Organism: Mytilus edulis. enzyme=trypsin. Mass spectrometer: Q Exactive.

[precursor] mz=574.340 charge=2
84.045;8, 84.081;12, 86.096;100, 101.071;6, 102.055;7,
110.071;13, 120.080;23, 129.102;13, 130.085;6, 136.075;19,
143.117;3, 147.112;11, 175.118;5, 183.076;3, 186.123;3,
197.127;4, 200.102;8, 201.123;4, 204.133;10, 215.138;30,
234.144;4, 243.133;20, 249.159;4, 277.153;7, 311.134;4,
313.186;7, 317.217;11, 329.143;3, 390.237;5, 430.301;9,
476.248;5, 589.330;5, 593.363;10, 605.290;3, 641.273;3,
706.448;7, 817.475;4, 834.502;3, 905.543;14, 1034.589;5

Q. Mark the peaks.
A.
* 147.112 = y1+
* 204.133 = y2+
* 317.217 = y3+
* 430.301 = y4+
* 593.363 = y5+
* 706.448 = y6+
* 834.502 = y7+
* 905.543 = y8+
* 1034.589 = y9+
* 243.133 = b2+
* 129.102 = y1-H2O+
* 130.085 = y1-NH3+
* 186.123 = y2-H2O+
* 817.475 = y7-NH3+
* 215.138 = a2+
* 200.102 = internal-AQ
* 249.159 = internal-IY-CO
* 277.153 = internal-IY
* 311.134 = internal-EAQ-H2O
* 313.186 = internal-AQI
* 329.143 = internal-EAQ
* 390.237 = internal-IYL
* 476.248 = internal-AQIY
* 84.045 = Imm-E-H2O
* 84.081 = Imm-K-NH3
* 86.096 = Imm-L/I
* 101.071 = Imm-Q
* 102.055 = Imm-E
* 136.075 = Imm-Y

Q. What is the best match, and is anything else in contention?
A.
1. IEAQIYLLGK [0.99]

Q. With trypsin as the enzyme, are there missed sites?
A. It has none.

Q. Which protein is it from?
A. Elongation factor Tu, mitochondrial (MEDL_8704, A0A8S3QDV1), residues 366 to 375.